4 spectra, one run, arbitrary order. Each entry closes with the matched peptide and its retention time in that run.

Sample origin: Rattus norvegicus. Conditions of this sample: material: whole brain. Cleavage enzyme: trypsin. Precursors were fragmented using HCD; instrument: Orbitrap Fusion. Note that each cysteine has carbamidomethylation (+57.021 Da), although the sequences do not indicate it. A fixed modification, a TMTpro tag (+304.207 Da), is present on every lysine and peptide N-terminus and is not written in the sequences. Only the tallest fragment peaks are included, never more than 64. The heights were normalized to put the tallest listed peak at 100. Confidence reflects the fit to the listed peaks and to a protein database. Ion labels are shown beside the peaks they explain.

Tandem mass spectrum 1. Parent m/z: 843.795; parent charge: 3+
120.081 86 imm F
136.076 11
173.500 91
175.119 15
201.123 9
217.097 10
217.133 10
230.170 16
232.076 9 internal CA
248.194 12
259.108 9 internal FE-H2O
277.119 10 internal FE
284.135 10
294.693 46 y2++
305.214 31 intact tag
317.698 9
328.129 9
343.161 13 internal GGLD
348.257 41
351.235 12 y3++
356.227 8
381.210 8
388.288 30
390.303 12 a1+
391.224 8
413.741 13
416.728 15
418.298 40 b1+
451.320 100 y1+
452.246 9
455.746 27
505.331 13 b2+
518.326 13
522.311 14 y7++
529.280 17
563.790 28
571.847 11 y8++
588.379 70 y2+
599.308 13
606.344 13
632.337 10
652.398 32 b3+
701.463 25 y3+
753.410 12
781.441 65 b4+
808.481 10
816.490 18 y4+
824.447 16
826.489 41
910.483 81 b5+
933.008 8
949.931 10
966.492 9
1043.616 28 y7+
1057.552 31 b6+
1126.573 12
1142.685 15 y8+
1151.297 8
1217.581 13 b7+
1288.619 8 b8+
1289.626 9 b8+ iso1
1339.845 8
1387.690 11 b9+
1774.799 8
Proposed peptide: ISFEEFCAVVGGLDIHK
Match probability: 0.99
Recorded at 101.0 min

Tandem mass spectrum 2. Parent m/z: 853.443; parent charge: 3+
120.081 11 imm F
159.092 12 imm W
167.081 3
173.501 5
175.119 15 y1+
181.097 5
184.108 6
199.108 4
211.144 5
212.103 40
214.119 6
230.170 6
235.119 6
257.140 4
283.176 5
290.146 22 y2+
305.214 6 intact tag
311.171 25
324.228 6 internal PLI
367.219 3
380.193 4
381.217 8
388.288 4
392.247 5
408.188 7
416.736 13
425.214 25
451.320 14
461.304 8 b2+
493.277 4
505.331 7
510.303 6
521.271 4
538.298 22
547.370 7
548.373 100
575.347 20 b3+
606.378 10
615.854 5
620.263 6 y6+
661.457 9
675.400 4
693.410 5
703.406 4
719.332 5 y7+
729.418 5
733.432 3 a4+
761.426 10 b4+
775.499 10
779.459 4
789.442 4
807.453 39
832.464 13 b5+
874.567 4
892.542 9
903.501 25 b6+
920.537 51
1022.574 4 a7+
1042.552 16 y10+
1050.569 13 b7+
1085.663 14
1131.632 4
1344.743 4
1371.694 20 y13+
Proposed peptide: GVNWAAFHPTMPLIVSGADDR
Match probability: 0.99
Recorded at 92.3 min

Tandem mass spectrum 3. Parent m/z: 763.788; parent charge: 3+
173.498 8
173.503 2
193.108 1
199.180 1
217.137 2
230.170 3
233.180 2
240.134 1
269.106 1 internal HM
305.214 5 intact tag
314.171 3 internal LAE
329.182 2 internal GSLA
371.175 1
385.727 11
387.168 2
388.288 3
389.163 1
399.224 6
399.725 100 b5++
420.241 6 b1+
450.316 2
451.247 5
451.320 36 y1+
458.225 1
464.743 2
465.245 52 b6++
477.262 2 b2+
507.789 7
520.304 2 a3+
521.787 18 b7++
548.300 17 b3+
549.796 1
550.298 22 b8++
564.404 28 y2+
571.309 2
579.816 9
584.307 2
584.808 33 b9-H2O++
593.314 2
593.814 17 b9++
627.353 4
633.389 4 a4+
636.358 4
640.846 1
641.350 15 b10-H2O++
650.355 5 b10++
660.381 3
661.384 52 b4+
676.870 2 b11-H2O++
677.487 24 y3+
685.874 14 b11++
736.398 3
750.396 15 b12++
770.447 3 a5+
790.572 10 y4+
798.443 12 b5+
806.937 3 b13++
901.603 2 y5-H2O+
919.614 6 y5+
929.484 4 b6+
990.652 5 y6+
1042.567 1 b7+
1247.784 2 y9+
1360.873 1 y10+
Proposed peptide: DGALHMIGSLAEILLK
Match probability: 0.99
Recorded at 103.9 min

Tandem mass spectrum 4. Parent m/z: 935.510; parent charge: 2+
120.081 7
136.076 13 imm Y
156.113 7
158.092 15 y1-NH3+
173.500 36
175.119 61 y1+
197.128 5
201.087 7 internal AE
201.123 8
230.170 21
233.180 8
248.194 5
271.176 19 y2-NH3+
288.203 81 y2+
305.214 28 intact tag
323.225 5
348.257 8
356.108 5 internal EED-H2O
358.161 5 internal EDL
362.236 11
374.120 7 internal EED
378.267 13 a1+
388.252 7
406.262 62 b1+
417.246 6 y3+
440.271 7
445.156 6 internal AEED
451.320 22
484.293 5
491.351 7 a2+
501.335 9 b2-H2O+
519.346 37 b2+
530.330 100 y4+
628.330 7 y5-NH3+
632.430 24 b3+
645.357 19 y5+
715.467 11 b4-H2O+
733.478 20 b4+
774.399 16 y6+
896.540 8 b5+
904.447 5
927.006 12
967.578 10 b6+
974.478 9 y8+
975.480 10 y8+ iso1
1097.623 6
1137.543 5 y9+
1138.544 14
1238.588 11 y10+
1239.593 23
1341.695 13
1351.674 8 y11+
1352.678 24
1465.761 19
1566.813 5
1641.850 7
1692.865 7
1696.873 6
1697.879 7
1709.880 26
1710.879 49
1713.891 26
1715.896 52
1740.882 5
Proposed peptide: TILTYAEEDLELR
Match probability: 0.99
Recorded at 94.1 min